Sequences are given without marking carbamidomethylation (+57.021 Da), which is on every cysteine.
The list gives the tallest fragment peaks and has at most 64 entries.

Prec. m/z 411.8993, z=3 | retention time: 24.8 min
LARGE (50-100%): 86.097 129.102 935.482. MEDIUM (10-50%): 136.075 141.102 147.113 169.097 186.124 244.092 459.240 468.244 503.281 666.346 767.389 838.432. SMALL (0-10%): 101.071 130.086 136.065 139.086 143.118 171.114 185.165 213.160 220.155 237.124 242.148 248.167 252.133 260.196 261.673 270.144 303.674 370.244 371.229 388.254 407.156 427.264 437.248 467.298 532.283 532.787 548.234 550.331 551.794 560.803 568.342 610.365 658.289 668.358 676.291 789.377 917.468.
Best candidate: LGKPATYDQIK
P(correct): 0.99
Mods: none; Molecular formula: C56H92N14O17; Calculated monoisotopic mass: 1232.6765 Da; Intensity explained: 92%; Protein match: Glyceraldehyde-3-phosphate dehydrogenase (100118170, A0A7M7QU19); Species: Nasonia vitripennis; Precursor neutral mass: 1232.676 Da
Ions assigned: y1 = 147.113 | y2 = 260.196 | y3 = 388.254 | y4 = 503.281 | y5 = 666.346 | y6 = 767.389 | y7 = 838.432 | y8 = 935.482 | y8(2+) = 468.244 | y10(2+) = 560.803 | b2 = 171.114 | b5 = 467.298 | b6 = 568.342 | y1-H2O = 129.102 | y1-NH3 = 130.086 | y3-H2O = 370.244 | y3-NH3 = 371.229 | y8-H2O = 917.468 | y8-H2O(2+) = 459.240 | y10-H2O(2+) = 551.794 | b3-H2O(2+) = 141.102 | b6-H2O = 550.331 | a2 = 143.118 | internal PA = 169.097 | internal GK = 186.124 | internal QI = 242.148 | internal DQ = 244.092 | internal PAT-H2O = 252.133 | internal PAT = 270.144 | internal YDQ = 407.156 | internal PATYD = 548.234 | internal PATYDQ = 676.291 | immonium L/I = 86.097 | immonium Q = 101.071 | immonium Y = 136.075

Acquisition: This sample is of Nasonia vitripennis origin. Proteomic profiling of heads, legs and testes of Nasonia vitripennis males across four successive pupal stages (white, red-eyed white, bicolor, black nymph), with a focus on testis differentiation. Each tissue and stage was sampled as three independent pools of 64 wasps. Enzymatic digestion was performed using trypsin. Spectra were acquired on Q Exactive HF.